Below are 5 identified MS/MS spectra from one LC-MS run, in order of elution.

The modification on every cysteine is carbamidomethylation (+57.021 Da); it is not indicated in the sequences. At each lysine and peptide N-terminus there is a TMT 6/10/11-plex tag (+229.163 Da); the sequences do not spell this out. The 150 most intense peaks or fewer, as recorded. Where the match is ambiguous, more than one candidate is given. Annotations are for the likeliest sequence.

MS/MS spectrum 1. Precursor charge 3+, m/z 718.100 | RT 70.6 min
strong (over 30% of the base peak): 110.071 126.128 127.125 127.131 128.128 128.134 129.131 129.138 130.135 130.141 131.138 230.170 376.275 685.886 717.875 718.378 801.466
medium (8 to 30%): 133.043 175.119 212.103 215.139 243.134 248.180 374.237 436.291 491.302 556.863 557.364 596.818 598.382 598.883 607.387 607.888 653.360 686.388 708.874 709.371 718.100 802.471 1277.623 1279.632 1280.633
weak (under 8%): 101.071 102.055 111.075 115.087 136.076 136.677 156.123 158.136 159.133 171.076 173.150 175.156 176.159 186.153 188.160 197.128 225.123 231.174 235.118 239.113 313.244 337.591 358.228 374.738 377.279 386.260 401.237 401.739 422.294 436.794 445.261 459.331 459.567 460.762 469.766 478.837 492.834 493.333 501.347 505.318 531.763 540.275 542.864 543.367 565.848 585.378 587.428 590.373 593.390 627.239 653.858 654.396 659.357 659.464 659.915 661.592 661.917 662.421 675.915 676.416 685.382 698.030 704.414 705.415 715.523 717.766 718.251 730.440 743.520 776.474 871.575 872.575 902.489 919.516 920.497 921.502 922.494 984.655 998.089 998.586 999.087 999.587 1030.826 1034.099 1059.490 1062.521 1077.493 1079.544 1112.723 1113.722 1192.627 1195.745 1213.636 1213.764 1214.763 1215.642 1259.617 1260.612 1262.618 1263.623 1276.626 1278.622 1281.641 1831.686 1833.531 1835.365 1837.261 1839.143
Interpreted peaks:
m/z 101.071: imm(Q)
m/z 110.071: imm(H)
m/z 111.075: imm(H)+i
m/z 126.128: reporter ion
m/z 127.125: reporter ion
m/z 127.131: reporter ion
m/z 128.128: reporter ion
m/z 128.134: reporter ion
m/z 129.131: reporter ion
m/z 129.138: reporter ion
m/z 130.135: reporter ion
m/z 130.141: reporter ion
m/z 131.138: reporter ion
m/z 230.170: tag ion
m/z 231.174: tag ion+i
m/z 376.275: y1
m/z 377.279: y1+i
m/z 401.237: y5²⁺
m/z 401.739: y5²⁺+i
m/z 436.291: b4²⁺
m/z 436.794: b4²⁺+i
m/z 460.762: y6-H2O²⁺
m/z 469.766: y6²⁺
m/z 491.302: y2
m/z 492.834: b5²⁺
m/z 493.333: b5²⁺+i
m/z 556.863: b6²⁺
m/z 557.364: b6²⁺+i
m/z 587.428: b1
m/z 590.373: y3
m/z 598.382: b7-H2O²⁺
m/z 598.883: b7-H2O²⁺+i
m/z 607.387: b7²⁺
m/z 607.888: b7²⁺+i
m/z 675.915: b8²⁺
m/z 676.416: b8²⁺+i
m/z 704.414: y4
m/z 705.415: y4+i
m/z 715.523: a3
m/z 717.766: prec³⁺
m/z 718.100: prec³⁺+i
m/z 743.520: b3
m/z 801.466: y5
m/z 802.471: y5+i
m/z 871.575: b4
m/z 872.575: b4+i
m/z 984.655: b5
m/z 1112.723: b6
m/z 1113.722: b6+i
m/z 1195.745: b7-H2O
m/z 1213.764: b7
m/z 1214.763: b7+i
Suggested sequence: KGVQLQTHPNVDK picked at isotope +1 - 99%
Modified residues: only the fixed ones
Chemical formula: C87[13C]12H166N23[15N]3O26
Protein: Coatomer subunit delta (Arcn1, Q5XJY5)
Protein's organism: Mus musculus

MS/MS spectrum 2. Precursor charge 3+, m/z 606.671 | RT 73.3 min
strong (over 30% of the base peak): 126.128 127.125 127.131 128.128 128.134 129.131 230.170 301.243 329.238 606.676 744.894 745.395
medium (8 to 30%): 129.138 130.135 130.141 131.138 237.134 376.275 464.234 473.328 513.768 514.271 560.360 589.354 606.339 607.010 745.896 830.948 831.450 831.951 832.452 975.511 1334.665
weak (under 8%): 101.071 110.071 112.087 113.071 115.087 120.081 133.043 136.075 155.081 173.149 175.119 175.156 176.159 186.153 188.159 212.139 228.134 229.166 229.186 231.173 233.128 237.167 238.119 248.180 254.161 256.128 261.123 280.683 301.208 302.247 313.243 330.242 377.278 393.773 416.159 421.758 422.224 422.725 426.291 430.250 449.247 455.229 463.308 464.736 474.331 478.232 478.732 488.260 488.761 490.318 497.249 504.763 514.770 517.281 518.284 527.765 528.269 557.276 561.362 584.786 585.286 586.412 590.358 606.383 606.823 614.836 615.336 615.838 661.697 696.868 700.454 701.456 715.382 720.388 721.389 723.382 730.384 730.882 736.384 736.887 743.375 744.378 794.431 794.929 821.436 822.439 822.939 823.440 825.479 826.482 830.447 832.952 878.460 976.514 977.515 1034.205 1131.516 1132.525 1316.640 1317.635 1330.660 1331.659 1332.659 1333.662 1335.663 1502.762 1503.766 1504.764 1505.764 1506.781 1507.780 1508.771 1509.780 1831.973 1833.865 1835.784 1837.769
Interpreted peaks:
m/z 112.087: imm(R-NH3)
m/z 126.128: reporter ion
m/z 127.125: reporter ion
m/z 127.131: reporter ion
m/z 128.128: reporter ion
m/z 128.134: reporter ion
m/z 129.131: reporter ion
m/z 129.138: reporter ion
m/z 130.135: reporter ion
m/z 130.141: reporter ion
m/z 131.138: reporter ion
m/z 133.043: imm(C(cam))
m/z 136.075: imm(Y)
m/z 230.170: tag ion
m/z 231.173: tag ion+i
m/z 238.119: int(PGT-H2O)
m/z 256.128: int(PGT)
m/z 280.683: y3²⁺
m/z 301.243: a1
m/z 302.247: a1+i
m/z 329.238: b1
m/z 330.242: b1+i
m/z 376.275: y1
m/z 377.278: y1+i
m/z 416.159: int(PGTC)
m/z 421.758: b5²⁺
m/z 426.291: b2
m/z 463.308: y2
m/z 488.260: y7²⁺
m/z 488.761: y7²⁺+i
m/z 560.360: y3
m/z 561.362: y3+i
m/z 589.354: b3
m/z 590.358: b3+i
m/z 606.339: prec³⁺
m/z 606.676: prec³⁺+i
m/z 607.010: prec³⁺+2i
m/z 614.836: y9²⁺
m/z 615.336: y9²⁺+i
m/z 615.838: y9²⁺+2i
m/z 720.388: y4
m/z 721.389: y4+i
m/z 736.384: y11-NH3²⁺
m/z 736.887: y11-NH3²⁺+i
m/z 744.894: y11²⁺
m/z 745.395: y11²⁺+i
m/z 745.896: y11²⁺+2i
m/z 821.436: y5
m/z 822.439: y5+i
m/z 823.440: y5+2i
m/z 825.479: b5-NH3
m/z 826.482: b5-NH3+i
m/z 878.460: y6
m/z 975.511: y7
m/z 976.514: y7+i
m/z 977.515: y7+2i
Suggested sequence: VPYPRPGTCPSK picked at isotope +1 - 90%
Modified residues: only the fixed ones
Chemical formula: C76[13C]8H135N19[15N]2O21S
Protein: Semaphorin-3A (Sema3a, O08665)
Protein's organism: Mus musculus

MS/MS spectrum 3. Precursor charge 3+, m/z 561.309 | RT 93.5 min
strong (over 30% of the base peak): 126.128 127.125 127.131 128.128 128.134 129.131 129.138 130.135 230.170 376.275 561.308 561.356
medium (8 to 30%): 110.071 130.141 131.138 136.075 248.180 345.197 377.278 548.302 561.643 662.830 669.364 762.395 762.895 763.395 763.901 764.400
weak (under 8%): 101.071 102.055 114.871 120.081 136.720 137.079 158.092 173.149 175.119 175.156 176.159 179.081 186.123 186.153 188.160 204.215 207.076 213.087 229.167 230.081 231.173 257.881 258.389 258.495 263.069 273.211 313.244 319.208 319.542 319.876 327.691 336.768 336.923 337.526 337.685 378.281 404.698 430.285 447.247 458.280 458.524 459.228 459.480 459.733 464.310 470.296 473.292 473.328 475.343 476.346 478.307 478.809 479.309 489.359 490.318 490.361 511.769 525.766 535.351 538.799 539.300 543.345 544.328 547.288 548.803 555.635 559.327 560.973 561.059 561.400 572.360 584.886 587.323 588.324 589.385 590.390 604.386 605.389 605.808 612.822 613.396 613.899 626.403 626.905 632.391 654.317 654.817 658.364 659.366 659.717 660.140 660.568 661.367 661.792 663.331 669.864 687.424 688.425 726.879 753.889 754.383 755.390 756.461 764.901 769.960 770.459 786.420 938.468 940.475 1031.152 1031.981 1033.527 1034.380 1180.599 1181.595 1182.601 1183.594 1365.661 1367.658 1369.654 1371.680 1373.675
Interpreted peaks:
m/z 101.071: imm(Q)
m/z 102.055: imm(E)
m/z 126.128: reporter ion
m/z 127.125: reporter ion
m/z 127.131: reporter ion
m/z 128.128: reporter ion
m/z 128.134: reporter ion
m/z 129.131: reporter ion
m/z 129.138: reporter ion
m/z 130.135: reporter ion
m/z 130.141: reporter ion
m/z 131.138: reporter ion
m/z 230.170: tag ion
m/z 231.173: tag ion+i
m/z 345.197: b1
m/z 376.275: y1
m/z 377.278: y1+i
m/z 378.281: y1+2i
m/z 430.285: a2
m/z 458.280: b2
m/z 473.292: y2-NH3
m/z 490.318: y2
m/z 543.345: y3-H2O
m/z 544.328: y3-NH3
m/z 548.302: y8²⁺
m/z 548.803: y8²⁺+i
m/z 555.635: prec-NH3³⁺
m/z 559.327: a3
m/z 561.308: prec³⁺
m/z 561.643: prec³⁺+i
m/z 587.323: b3
m/z 588.324: b3+i
m/z 612.822: y9²⁺
m/z 632.391: y4
m/z 658.364: b4
m/z 669.364: y10²⁺
m/z 669.864: y10²⁺+i
m/z 786.420: b5
Suggested sequence: DLEAQIEAANK, carrying a sodium ion in place of a proton (+21.982 Da) at an undetermined site - 90%
Protein: Myosin-10 (Myh10, Q61879)
Protein's organism: Mus musculus

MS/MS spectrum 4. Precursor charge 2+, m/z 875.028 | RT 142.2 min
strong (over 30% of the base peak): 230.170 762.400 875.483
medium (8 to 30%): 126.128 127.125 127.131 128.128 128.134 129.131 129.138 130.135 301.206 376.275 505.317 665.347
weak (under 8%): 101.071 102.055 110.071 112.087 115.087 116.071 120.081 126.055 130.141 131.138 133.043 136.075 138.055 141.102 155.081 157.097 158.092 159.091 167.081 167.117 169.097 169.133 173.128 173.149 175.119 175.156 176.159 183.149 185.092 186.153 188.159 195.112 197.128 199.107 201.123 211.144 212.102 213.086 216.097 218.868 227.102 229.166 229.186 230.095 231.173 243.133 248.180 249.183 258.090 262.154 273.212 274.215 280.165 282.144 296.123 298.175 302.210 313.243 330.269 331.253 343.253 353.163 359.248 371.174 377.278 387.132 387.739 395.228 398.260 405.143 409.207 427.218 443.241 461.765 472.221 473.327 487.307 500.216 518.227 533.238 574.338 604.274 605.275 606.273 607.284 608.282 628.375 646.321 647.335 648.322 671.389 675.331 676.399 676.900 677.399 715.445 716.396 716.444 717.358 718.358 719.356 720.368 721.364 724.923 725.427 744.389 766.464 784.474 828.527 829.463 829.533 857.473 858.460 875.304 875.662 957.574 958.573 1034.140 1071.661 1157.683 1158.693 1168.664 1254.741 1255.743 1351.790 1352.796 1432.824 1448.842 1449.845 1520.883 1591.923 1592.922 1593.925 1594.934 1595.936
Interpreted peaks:
m/z 102.055: imm(E)
m/z 112.087: imm(R-NH3)
m/z 126.128: reporter ion
m/z 127.125: reporter ion
m/z 127.131: reporter ion
m/z 128.128: reporter ion
m/z 128.134: reporter ion
m/z 129.131: reporter ion
m/z 129.138: reporter ion
m/z 130.135: reporter ion
m/z 130.141: reporter ion
m/z 131.138: reporter ion
m/z 158.092: y1-NH3
m/z 175.119: y1
m/z 230.170: tag ion
m/z 231.173: tag ion+i
m/z 273.212: a1
m/z 274.215: a1+i
m/z 301.206: b1
m/z 302.210: b1+i
m/z 398.260: b2
m/z 676.399: y12²⁺
m/z 715.445: y6
m/z 716.444: y6+i
m/z 724.923: y13²⁺
m/z 828.527: y7
m/z 829.533: y7+i
m/z 957.574: y8
m/z 958.573: y8+i
m/z 1157.683: y10
m/z 1254.741: y11
m/z 1351.790: y12
m/z 1448.842: y13
Suggested sequence: APPPSIELTNLLVR - 90%
Modified residues: only the fixed ones
Chemical formula: C77[13C]4H138N19[15N]O22
Protein: Fibronectin (Fn1, P11276)
Protein's organism: Mus musculus

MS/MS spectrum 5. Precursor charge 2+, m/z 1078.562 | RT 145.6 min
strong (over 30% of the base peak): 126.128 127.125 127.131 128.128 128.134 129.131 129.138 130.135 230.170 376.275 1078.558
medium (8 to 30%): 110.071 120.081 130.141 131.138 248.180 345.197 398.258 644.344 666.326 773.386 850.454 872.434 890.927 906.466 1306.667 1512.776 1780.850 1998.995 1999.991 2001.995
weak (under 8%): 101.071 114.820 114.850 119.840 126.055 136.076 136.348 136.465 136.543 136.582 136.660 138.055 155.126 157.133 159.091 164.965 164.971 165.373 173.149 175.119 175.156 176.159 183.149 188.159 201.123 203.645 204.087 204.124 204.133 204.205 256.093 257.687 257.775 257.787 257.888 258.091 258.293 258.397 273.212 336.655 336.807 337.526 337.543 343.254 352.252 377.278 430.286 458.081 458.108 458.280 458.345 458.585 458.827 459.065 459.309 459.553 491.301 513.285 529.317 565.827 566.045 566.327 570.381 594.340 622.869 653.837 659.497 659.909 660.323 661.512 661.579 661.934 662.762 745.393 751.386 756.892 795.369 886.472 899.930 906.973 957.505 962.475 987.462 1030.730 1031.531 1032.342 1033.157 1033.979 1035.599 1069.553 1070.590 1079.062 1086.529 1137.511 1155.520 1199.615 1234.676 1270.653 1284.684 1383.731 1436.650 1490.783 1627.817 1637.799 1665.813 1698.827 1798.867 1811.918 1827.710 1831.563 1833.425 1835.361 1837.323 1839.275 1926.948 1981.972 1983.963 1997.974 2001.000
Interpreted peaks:
m/z 126.128: reporter ion
m/z 127.125: reporter ion
m/z 127.131: reporter ion
m/z 128.128: reporter ion
m/z 128.134: reporter ion
m/z 129.131: reporter ion
m/z 129.138: reporter ion
m/z 130.135: reporter ion
m/z 130.141: reporter ion
m/z 131.138: reporter ion
m/z 230.170: tag ion
m/z 345.197: b1
m/z 376.275: y1
m/z 377.278: y1+i
m/z 430.286: a2
m/z 458.280: b2
m/z 491.301: y2
m/z 529.317: b3
m/z 644.344: b4
m/z 745.393: a5
m/z 751.386: y4
m/z 756.892: y11²⁺
m/z 773.386: b5
m/z 850.454: y5
m/z 886.472: b6
m/z 906.466: y14²⁺
m/z 906.973: y14²⁺+i
m/z 957.505: b7
m/z 987.462: y6
m/z 1069.553: prec-H2O²⁺
m/z 1070.590: b8
m/z 1078.558: prec²⁺
m/z 1079.062: prec²⁺+i
m/z 1086.529: y7
m/z 1199.615: y8
m/z 1270.653: y9
m/z 1306.667: b10
m/z 1383.731: y10
m/z 1512.776: y11
m/z 1627.817: y12
m/z 1665.813: b13
m/z 1698.827: y13
m/z 1780.850: b14
m/z 1811.918: y14
Suggested sequence: DLADELALVDVMEDK and a sodium ion in place of a proton (+21.982 Da), position not fixed by the fragments - 90%
Protein: L-lactate dehydrogenase A chain (Ldha, P06151)
Protein's organism: Mus musculus

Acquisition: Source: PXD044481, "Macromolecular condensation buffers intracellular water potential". Sample source (organism): Mus musculus. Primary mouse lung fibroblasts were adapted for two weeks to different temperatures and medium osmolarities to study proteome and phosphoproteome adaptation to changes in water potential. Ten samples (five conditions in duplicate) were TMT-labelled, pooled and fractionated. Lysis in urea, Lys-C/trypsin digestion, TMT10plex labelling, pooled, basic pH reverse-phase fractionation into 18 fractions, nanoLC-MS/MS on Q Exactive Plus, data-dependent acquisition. Sample details: material: primary lung fibroblasts; tmt channels: control, hypoosmotic, hyperosmotic, low temperature, high temperature (duplicates) mixed in one run. enzyme=trypsin. For these spectra the fragmentation method was HCD.